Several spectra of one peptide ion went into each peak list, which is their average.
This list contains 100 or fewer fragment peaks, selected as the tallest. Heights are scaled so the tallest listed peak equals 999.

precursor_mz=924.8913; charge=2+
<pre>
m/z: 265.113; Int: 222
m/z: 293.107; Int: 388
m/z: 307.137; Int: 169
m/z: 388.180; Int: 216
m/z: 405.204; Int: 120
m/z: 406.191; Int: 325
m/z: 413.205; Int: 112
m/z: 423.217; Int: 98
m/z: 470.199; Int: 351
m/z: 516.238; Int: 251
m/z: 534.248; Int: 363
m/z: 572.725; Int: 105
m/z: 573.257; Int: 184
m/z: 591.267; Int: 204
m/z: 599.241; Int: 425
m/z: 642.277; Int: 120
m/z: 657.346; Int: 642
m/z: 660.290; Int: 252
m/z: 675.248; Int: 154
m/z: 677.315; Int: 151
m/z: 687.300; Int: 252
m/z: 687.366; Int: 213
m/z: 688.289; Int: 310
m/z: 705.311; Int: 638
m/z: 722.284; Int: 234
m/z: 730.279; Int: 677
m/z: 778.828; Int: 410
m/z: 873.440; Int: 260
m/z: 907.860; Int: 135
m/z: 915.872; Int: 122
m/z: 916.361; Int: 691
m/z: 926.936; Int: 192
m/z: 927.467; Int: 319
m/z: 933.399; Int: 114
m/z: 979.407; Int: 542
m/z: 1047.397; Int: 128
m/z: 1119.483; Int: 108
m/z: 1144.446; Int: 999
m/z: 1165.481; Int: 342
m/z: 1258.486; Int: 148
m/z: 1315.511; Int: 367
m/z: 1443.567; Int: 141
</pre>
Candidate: EYLQGNPMWMEYC(cam)K
P(correct): 99%
Calculated mass: 1847.7681 Da
Explained intensity: 74%
Order taken from the database: E1-Y2, C13-K14
What each peak is: 265.113 -> a2, 293.107 -> b2, 307.137 -> y2, 388.180 -> b3-H2O, 405.204 -> int. YLQ, 406.191 -> b3, 413.205 -> int. LQGN, 470.199 -> y3, 516.238 -> b4-H2O, 534.248 -> b4, 572.725 -> y8++, 573.257 -> b5-H2O, 591.267 -> b5, 599.241 -> y4, 675.248 -> int. PMWME, 677.315 -> a6, 687.300 -> b6-H2O, 688.289 -> b6-NH3, 705.311 -> b6, 722.284 -> y11++, 730.279 -> y5, 778.828 -> y12++, 915.872 -> precursor-H2O++, 916.361 -> y6, 933.399 -> b8, 1047.397 -> y7, 1119.483 -> b9, 1144.446 -> y8, 1258.486 -> y9, 1315.511 -> y10, 1443.567 -> y11

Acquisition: The material is from Zea mays. The data were collected using CID fragmentation.